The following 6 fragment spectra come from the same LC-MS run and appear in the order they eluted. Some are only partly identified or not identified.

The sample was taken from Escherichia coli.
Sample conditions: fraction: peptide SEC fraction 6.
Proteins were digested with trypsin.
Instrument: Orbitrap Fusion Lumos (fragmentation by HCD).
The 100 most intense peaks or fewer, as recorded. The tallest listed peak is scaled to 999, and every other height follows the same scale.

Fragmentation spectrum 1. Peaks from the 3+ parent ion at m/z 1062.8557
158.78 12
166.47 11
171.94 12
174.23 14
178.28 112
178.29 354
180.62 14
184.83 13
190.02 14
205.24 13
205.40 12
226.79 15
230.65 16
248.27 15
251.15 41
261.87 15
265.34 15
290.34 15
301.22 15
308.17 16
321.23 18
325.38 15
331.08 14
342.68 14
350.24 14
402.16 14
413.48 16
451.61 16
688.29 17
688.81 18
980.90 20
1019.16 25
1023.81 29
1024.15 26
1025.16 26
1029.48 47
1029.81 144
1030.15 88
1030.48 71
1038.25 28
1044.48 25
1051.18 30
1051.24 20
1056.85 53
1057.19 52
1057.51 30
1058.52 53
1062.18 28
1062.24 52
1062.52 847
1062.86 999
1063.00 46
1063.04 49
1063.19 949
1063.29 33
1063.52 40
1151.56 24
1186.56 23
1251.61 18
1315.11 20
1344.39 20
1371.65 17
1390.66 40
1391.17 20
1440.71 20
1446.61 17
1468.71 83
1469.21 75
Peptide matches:
1) IHGVN[Deamidated]YSISSAC[Carbamidomethyl]ATSAHC[Carbamidomethyl]IGNAVEQIQLGK - very low
Matched peaks: 251.15 = b2 | 308.17 = b3 | 1025.16 = y29+++ | 1044.48 = b20++ | 1056.85 = p-H2O+++ | 1057.19 = p-H2O+++ M+1 | 1062.86 = p+++ | 1063.19 = p+++ M+1 | 1063.52 = p+++ M+2 | 1151.56 = y22++ | 1186.56 = b23++ | 1251.61 = y24++ | 1315.11 = b25++ | 1371.65 = b26++ | 1390.66 = y26++ | 1391.17 = y26++ M+1 | 1468.71 = y28++ | 1469.21 = y28++ M+1

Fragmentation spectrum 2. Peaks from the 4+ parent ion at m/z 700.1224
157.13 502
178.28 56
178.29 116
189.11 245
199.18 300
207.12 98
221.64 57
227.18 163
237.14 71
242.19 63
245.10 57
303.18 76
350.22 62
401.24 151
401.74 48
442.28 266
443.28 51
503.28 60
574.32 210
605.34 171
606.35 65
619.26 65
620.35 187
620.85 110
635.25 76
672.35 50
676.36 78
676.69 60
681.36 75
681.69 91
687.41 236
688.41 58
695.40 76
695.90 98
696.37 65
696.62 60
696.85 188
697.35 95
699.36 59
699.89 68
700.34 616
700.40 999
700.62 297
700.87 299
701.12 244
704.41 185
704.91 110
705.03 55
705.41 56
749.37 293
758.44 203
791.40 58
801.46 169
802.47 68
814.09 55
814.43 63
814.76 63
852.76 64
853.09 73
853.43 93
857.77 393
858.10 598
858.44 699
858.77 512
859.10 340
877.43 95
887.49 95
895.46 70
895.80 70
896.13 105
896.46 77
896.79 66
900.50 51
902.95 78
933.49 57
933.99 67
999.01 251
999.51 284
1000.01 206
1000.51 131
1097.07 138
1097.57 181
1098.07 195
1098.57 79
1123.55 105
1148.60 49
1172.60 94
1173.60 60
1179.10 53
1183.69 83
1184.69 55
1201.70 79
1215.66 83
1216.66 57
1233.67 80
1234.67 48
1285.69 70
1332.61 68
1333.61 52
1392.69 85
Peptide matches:
1) IIME[Methyl]YLDERFPHPPLMPVYPVAR - very low
2) IIMEYLDE[Methyl]RFPHPPLMPVYPVAR - very low
3) IIMEYLDER[Methyl]FPHPPLMPVYPVAR - very low
4) IIMEYLD[Methyl]ERFPHPPLMPVYPVAR - very low
Protein: Stringent starvation protein A (sspA, P0ACA5)
Matched peaks, assuming the first: 199.18 = a2 | 221.64 = y4++ | 227.18 = b2 | 303.18 = y5++ | 401.24 = y7++ | 401.74 = y7++ M+1 | 442.28 = y4 | 443.28 = y4 M+1 | 605.34 = y5 | 606.35 = y5 M+1 | 620.35 = y11++ | 620.85 = y11++ M+1 | 704.41 = y6 | 705.41 = y6 M+1 | 801.46 = y7 | 802.47 = y7 M+1 | 814.09 = y20+++ | 814.43 = y20+++ M+1 | 814.76 = y20+++ M+2 | 857.77 = y21+++ | 858.10 = y21+++ M+1 | 858.44 = y21+++ M+2 | 858.77 = y21+++ M+3 | 895.46 = y22+++ | 895.80 = y22+++ M+1 | 896.13 = y22+++ M+2 | 896.46 = y22+++ M+3 | 933.49 = b15++ | 933.99 = b15++ M+1 | 999.01 = b16++ | 999.51 = b16++ M+1 | 1000.01 = b16++ M+2 | 1000.51 = b16++ M+3 | 1097.07 = b18++ | 1097.57 = b18++ M+1 | 1098.07 = b18++ M+2 | 1098.57 = b18++ M+3

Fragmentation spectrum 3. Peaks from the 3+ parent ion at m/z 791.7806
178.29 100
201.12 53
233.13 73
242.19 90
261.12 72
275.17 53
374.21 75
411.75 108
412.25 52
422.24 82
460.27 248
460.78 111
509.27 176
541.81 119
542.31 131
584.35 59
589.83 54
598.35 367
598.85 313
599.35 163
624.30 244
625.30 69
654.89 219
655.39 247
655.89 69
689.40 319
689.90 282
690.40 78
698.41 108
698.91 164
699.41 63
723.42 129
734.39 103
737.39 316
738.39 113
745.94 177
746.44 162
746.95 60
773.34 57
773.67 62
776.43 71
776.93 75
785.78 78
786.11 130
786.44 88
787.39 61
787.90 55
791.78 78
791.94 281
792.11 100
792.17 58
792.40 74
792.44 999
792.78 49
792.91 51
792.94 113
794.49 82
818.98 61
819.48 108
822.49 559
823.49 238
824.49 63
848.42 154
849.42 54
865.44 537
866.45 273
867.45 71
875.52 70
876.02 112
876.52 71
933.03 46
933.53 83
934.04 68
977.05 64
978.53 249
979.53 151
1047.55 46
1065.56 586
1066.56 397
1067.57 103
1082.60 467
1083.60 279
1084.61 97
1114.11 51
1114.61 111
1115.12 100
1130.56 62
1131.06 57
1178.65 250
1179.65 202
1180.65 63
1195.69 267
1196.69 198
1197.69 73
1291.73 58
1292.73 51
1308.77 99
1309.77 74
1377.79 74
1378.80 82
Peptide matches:
1) R[Methyl]PQVLDVPYLLSIQLDSFQK - low
2) RPQVLD[Methyl]VPYLLSIQLDSFQK - low
Matched peaks, assuming the first: 201.12 = int. LS | 233.13 = int. PY-CO | 261.12 = int. PY | 275.17 = y2 | 374.21 = int. PYL | 411.75 = b7++ | 412.25 = b7++ M+1 | 422.24 = y3 | 460.27 = b8++ | 460.78 = b8++ M+1 | 509.27 = y4 | 541.81 = b9++ | 542.31 = b9++ M+1 | 589.83 = y10++ | 598.35 = b10++ | 598.85 = b10++ M+1 | 599.35 = b10++ M+2 | 624.30 = y5 | 625.30 = y5 M+1 | 654.89 = b11++ | 655.39 = b11++ M+1 | 655.89 = b11++ M+2 | 689.40 = b12-H2O++ | 689.90 = b12-H2O++ M+1 | 690.40 = b12-H2O++ M+2 | 698.41 = b12++ | 698.91 = b12++ M+1 | 699.41 = b12++ M+2 | 723.42 = b6 | 737.39 = y6 | 738.39 = y6 M+1 | 745.94 = b13-H2O++ | 746.44 = b13-H2O++ M+1 | 746.95 = b13-H2O++ M+2 | 776.43 = y13++ | 776.93 = y13++ M+1 | 785.78 = p-H2O+++ | 786.11 = p-NH3+++ | 786.44 = p-NH3+++ M+1 | 791.78 = p+++ | 792.11 = p+++ M+1 | 794.49 = a7 | 818.98 = b14++ | 819.48 = b14++ M+1 | 822.49 = b7 | 823.49 = b7 M+1 | 824.49 = b7 M+2 | 848.42 = y7-NH3 | 849.42 = y7-NH3 M+1 | 865.44 = y7 | 866.45 = y7 M+1 | 867.45 = y7 M+2 | 875.52 = b15++ | 876.02 = b15++ M+1 | 876.52 = b15++ M+2 | 933.03 = b16++ | 933.53 = b16++ M+1 | 934.04 = b16++ M+2 | 978.53 = y8 | 979.53 = y8 M+1 | 1047.55 = y9-H2O | 1065.56 = y9 | 1066.56 = y9 M+1 | 1067.57 = y9 M+2 | 1082.60 = b9 | 1083.60 = b9 M+1 | 1084.61 = b9 M+2 | 1114.11 = b19++ | 1114.61 = b19++ M+1 | 1115.12 = b19++ M+2 | 1178.65 = y10 | 1179.65 = y10 M+1 | 1180.65 = y10 M+2 | 1195.69 = b10 | 1196.69 = b10 M+1 | 1197.69 = b10 M+2 | 1291.73 = y11 | 1292.73 = y11 M+1 | 1308.77 = b11 | 1309.77 = b11 M+1 | 1377.79 = b12-H2O | 1378.80 = b12-H2O M+1

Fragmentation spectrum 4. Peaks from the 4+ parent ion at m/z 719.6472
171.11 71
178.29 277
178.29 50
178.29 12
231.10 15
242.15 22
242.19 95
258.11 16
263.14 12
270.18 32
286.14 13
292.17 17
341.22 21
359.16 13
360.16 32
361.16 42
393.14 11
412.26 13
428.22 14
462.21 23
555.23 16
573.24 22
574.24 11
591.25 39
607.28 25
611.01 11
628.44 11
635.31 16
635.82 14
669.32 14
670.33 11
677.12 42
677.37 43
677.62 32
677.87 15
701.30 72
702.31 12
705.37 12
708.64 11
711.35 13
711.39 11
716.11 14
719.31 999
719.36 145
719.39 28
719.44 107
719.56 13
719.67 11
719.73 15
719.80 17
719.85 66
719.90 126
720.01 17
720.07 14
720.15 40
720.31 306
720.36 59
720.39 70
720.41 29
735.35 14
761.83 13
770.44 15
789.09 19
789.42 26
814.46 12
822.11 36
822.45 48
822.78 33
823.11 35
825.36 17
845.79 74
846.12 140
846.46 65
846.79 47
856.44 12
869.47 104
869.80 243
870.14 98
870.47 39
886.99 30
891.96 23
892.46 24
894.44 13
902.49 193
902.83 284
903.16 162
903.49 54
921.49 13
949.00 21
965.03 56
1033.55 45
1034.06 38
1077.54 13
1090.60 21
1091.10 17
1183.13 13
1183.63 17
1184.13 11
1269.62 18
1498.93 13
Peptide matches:
1) AVVAAVDALGLLE[Methyl]EIKPHDLTVPYGDR - very low
2) AVVAAVDALGLLEE[Methyl]IKPHDLTVPYGDR - very low
Matched peaks, assuming the first: 171.11 = b2 | 242.15 = int. VAA | 242.19 = a3 | 270.18 = b3 | 286.14 = int. AVD | 341.22 = b4 | 412.26 = b5 | 607.28 = y5 | 635.31 = y11++ | 635.82 = y11++ M+1 | 677.12 = y25++++ | 677.37 = y25++++ M+1 | 677.62 = y25++++ M+2 | 677.87 = y25++++ M+3 | 789.09 = y21+++ | 789.42 = y21+++ M+1 | 822.11 = y22+++ | 822.45 = y22+++ M+1 | 822.78 = y22+++ M+2 | 823.11 = y22+++ M+3 | 845.79 = y23+++ | 846.12 = y23+++ M+1 | 846.46 = y23+++ M+2 | 846.79 = y23+++ M+3 | 869.47 = y24+++ | 869.80 = y24+++ M+1 | 870.14 = y24+++ M+2 | 870.47 = y24+++ M+3 | 891.96 = y15++ | 892.46 = y15++ M+1 | 902.49 = y25+++ | 902.83 = y25+++ M+1 | 903.16 = y25+++ M+2 | 903.49 = y25+++ M+3 | 1033.55 = y18++ | 1034.06 = y18++ M+1 | 1183.13 = y21++ | 1183.63 = y21++ M+1 | 1184.13 = y21++ M+2 | 1269.62 = y11

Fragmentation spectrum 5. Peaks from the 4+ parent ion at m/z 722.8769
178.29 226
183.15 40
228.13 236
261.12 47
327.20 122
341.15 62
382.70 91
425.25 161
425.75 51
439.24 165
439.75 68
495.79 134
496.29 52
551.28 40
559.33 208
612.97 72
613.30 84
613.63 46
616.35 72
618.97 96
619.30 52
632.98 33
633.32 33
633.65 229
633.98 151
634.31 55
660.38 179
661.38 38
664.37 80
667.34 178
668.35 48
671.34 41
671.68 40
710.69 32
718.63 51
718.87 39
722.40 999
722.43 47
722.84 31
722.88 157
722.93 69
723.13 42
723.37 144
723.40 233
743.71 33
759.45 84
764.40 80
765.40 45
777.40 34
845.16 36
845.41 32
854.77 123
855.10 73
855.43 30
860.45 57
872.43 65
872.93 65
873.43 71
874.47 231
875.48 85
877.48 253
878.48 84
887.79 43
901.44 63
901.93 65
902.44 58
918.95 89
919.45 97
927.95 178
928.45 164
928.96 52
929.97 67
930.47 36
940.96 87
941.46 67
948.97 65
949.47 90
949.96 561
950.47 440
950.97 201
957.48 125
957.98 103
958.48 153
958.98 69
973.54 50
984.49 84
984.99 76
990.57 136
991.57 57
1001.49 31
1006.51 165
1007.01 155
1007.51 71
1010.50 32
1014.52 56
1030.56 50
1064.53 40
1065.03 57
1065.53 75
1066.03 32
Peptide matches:
1) LNVPENPIIPYIEGDGIGVDVTPAMLK with an aluminium ion in place of three protons (+23.958 Da) (unlocalised) - high
Protein: Isocitrate dehydrogenase [NADP] (icd, P08200)
Matched peaks: 228.13 = b2 | 261.12 = int. PY | 327.20 = b3 | 341.15 = int. PEN | 551.28 = int. PENPI | 559.33 = y5 | 660.38 = y6 | 661.38 = y6 M+1 | 664.37 = int. PENPII | 667.34 = b6 | 668.35 = b6 M+1 | 722.88 = p++++ | 723.13 = p++++ M+1 | 759.45 = y7 | 764.40 = b7 | 765.40 = b7 M+1 | 860.45 = b8-NH3 | 874.47 = y8 | 875.48 = y8 M+1 | 877.48 = b8 | 878.48 = b8 M+1 | 901.44 = y17++ | 901.93 = y17++ M+1 | 902.44 = y17++ M+2 | 940.96 = y18-H2O++ | 941.46 = y18-H2O++ M+1 | 949.96 = y18++ | 950.47 = y18++ M+1 | 950.97 = y18++ M+2 | 973.54 = y9 | 990.57 = b9 | 991.57 = b9 M+1 | 1006.51 = y19++ | 1007.01 = y19++ M+1 | 1007.51 = y19++ M+2 | 1030.56 = y10

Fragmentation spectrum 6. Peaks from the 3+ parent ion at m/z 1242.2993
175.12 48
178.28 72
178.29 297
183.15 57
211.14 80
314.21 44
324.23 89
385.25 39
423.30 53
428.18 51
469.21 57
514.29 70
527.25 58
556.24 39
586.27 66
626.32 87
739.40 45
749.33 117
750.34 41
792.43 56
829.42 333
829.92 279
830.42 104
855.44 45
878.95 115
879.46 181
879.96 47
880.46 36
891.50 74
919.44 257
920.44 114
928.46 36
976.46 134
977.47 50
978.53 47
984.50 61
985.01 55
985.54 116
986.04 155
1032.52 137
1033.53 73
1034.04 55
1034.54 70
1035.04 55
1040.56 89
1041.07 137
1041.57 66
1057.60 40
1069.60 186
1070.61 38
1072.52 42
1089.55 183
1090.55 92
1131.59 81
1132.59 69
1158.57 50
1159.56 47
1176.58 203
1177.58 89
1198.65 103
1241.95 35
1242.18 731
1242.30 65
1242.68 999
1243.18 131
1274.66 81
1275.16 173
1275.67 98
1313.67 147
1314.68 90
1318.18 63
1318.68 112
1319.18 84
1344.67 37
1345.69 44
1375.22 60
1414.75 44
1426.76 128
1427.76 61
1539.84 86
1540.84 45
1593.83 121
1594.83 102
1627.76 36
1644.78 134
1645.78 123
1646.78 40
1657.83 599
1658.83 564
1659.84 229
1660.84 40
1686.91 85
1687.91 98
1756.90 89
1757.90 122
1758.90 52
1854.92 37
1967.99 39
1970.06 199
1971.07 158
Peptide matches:
1) ALMMSTNNILSPANGEPIIVPSQDVVLGLYYM[Oxidation]TR picked at isotope +1 - high
Elemental formula: C164H267N41O51S3 | Explained intensity: 59% | Protein: DNA-directed RNA polymerase subunit beta' (rpoC, P0A8T8)
Matched peaks: 175.12 = y1 | 183.15 = int. PI-CO | 211.14 = int. PI | 314.21 = int. ILS | 324.23 = int. PII | 423.30 = int. PIIV | 428.18 = int. PSQD | 469.21 = int. PANGE | 527.25 = int. PSQDV | 586.27 = y4 | 626.32 = int. PSQDVV | 749.33 = b7 | 750.34 = b7 M+1 | 829.42 = y14++ | 829.92 = y14++ M+1 | 830.42 = y14++ M+2 | 855.44 = y7-CH4SO | 878.95 = y15++ | 879.46 = y15++ M+1 | 879.96 = y15++ M+2 | 880.46 = y15++ M+3 | 919.44 = y7 | 920.44 = y7 M+1 | 976.46 = b9 | 977.47 = b9 M+1 | 1032.52 = y8 | 1033.53 = y8 M+1 | 1034.54 = y8 M+2 | 1040.56 = y18++ | 1041.07 = y18++ M+1 | 1041.57 = y18++ M+2 | 1072.52 = b10-NH3 | 1089.55 = b10 | 1090.55 = b10 M+1 | 1131.59 = y9 | 1132.59 = y9 M+1 | 1158.57 = b11-H2O | 1176.58 = b11 | 1177.58 = b11 M+1 | 1274.66 = y23++ | 1275.16 = y23++ M+1 | 1275.67 = y23++ M+2 | 1318.18 = y24++ | 1318.68 = y24++ M+1 | 1319.18 = y24++ M+2 | 1344.67 = b13 | 1345.69 = y11 | 1593.83 = y14-CH4SO | 1594.83 = y14-CH4SO M+1 | 1627.76 = b16-NH3 | 1644.78 = b16 | 1645.78 = b16 M+1 | 1646.78 = b16 M+2 | 1657.83 = y14 | 1658.83 = y14 M+1 | 1659.84 = y14 M+2 | 1660.84 = y14 M+3 | 1756.90 = y15 | 1757.90 = y15 M+1 | 1758.90 = y15 M+2 | 1854.92 = b18 | 1967.99 = b19